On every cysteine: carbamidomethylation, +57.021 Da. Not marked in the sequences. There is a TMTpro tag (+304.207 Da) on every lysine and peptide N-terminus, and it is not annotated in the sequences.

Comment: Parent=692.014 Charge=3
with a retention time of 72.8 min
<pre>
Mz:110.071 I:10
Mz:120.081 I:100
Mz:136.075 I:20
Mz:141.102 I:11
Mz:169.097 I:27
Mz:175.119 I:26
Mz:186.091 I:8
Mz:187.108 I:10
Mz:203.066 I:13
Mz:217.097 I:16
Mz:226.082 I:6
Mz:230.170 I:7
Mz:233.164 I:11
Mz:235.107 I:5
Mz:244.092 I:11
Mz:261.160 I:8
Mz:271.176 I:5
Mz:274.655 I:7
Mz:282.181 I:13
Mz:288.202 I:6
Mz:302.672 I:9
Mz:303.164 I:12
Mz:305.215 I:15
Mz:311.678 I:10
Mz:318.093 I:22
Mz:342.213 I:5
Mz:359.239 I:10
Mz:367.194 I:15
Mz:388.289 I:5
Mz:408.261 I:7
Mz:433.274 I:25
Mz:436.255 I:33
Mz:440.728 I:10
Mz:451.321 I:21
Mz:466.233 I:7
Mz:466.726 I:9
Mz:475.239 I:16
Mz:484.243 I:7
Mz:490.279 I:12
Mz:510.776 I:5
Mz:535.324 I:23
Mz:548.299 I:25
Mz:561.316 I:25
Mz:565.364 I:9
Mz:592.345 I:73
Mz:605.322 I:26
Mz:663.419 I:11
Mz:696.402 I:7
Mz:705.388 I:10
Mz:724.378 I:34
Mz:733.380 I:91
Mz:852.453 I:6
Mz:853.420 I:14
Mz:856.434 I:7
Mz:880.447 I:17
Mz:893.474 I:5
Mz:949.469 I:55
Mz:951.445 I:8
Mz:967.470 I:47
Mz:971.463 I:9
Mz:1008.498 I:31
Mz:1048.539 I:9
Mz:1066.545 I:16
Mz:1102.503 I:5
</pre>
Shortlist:
1. MVGVSDDVNEYAMALR (prob. 99%)
Molecular formula: C82[13C]7H145N21[15N]2O29S2; Share of listed intensity explained: 45%; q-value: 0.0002; Protein match: E3 ubiquitin-protein ligase RNF123 (RNF123, Q5XPI4); Taxon: Homo sapiens; Precursor neutral mass: 2073.020 Da; Stretches of unproven order: V4-D6
Ions assigned:
136.08  imm. Y
169.10  internal-VS-18
175.12  y1
187.11  internal-VS
203.07  internal-SD
226.08  internal-NE-18
235.11  internal-YA
244.09  internal-NE
271.18  y2-17
288.20  y2
305.22  whole tag
318.09  internal-SDD
342.21  y3-17
359.24  y3
408.26  a1
436.26  b1
484.24  y8^2
490.28  y4
535.32  b2
561.32  y5
592.35  b3
724.38  y6
853.42  y7
893.47  b6
967.47  y8
1008.50  b7
1066.55  y9

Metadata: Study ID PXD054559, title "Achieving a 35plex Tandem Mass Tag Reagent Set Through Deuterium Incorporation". organism=Homo sapiens. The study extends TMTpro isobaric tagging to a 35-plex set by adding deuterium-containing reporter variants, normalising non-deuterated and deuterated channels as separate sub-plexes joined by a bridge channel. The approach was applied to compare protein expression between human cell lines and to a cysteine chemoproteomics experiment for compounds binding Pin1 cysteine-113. The sample: material: cells. Protease for the digest: trypsin. Precursors were fragmented using HCD.